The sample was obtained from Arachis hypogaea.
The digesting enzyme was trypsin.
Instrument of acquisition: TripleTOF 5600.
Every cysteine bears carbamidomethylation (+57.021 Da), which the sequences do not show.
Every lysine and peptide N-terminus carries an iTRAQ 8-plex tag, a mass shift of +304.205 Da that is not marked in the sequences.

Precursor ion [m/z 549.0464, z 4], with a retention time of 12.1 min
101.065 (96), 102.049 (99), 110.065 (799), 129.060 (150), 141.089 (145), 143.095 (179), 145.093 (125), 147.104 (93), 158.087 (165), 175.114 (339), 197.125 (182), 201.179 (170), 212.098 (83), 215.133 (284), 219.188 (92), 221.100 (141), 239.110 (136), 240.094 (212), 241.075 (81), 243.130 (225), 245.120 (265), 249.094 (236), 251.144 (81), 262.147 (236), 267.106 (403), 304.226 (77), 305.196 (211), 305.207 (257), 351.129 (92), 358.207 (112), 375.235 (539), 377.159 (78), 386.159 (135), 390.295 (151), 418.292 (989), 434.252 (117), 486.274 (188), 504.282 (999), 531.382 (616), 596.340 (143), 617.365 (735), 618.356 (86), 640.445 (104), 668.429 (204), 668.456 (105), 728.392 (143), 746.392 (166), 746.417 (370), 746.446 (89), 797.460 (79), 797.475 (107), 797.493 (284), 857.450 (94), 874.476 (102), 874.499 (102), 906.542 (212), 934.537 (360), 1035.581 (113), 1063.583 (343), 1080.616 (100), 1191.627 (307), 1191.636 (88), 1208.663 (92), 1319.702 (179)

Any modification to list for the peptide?
None to report.

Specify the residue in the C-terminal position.
Arginine (R)

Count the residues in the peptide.
Number of residues: 15.

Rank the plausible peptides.
ILHEHEQQQEIELSR (99%)

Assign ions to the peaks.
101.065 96 ?
102.049 99 ?
110.065 799 ?
129.060 150 ?
141.089 145 ?
143.095 179 ?
145.093 125 ?
147.104 93 ?
158.087 165 ?
175.114 339 ?
197.125 182 ?
201.179 170 ?
212.098 83 ?
215.133 284 ?
219.188 92 ?
221.100 141 ?
239.110 136 ?
240.094 212 ?
241.075 81 ?
243.130 225 ?
245.120 265 y2-17
249.094 236 ?
251.144 81 ?
262.147 236 y2
267.106 403 int HE
304.226 77 ?
305.196 211 ?
305.207 257 ?
351.129 92 ?
358.207 112 y3-17
375.235 539 y3
377.159 78 ?
386.159 135 ?
390.295 151 a1
418.292 989 b1
434.252 117 ?
486.274 188 y4-18
504.282 999 y4
531.382 616 b2
596.340 143 ?
617.365 735 y5
618.356 86 ?
640.445 104 a3
668.429 204 b3
668.456 105 ?
728.392 143 y6-18
746.392 166 y6
746.417 370 ?
746.446 89 ?
797.460 79 ?
797.475 107 b4
797.493 284 ?
857.450 94 y7-17
874.476 102 y7
874.499 102 ?
906.542 212 a5
934.537 360 b5
1035.581 113 a6
1063.583 343 b6
1080.616 100 ?
1191.627 307 ?
1191.636 88 b7
1208.663 92 ?
1319.702 179 b8

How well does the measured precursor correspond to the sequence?
Calculated m/z 549.0446 implies an error of +3.3 ppm.